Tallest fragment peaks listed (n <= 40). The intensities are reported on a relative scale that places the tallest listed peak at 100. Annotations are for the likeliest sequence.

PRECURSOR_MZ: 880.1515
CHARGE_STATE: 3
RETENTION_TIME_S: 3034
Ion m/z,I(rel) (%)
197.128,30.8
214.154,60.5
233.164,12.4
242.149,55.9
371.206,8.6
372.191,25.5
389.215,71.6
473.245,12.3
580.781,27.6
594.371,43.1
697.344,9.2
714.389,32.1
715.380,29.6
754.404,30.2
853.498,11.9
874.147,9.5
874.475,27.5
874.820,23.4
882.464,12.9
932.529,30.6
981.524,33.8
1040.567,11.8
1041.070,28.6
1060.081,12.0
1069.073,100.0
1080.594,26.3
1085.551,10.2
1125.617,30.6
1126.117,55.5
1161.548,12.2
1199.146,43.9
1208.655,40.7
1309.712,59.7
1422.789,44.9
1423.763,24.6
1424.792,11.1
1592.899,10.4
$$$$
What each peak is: y5 at 594.371, y6 at 754.404, y7 at 882.464, y8 at 981.524, y9 at 1080.594, y11 at 1208.655, y12 at 1309.712, y13 at 1422.789, y15 at 1592.899, y16++ at 853.498, y18++ at 932.529, y20++ at 1040.567, y21++ at 1069.073, y22++ at 1125.617, y23++ at 1199.146, b2 at 242.149, b3 at 389.215, y21-H2O++ at 1060.081, b3-H2O at 371.206, b3-NH3 at 372.191, b11-H2O at 1085.551, a2 at 214.154, precursor-H2O+++ at 874.147, precursor-NH3+++ at 874.475, y20++ M+1 at 1041.070, y22++ M+1 at 1126.117
Rank 1: QLFIGSEGTLGIITGAVVQC(cam)PPRPK
ID confidence: 99%
Runners-up: none in contention
Molecular formula: C118H196N32O34S | Theoretical neutral mass: 2637.4312 Da | Precursor mass error: +0.5 ppm | Intensity explained: 80% | Taxon: Nezara viridula

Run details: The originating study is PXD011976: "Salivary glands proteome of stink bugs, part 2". The sample material stems from Nezara viridula. Sample conditions: material: salivary glands; sex and stage: mature female; extract: soluble protein extract, trypsin digest. Proteins were proteolysed with trypsin. Spectra from Q Exactive Plus.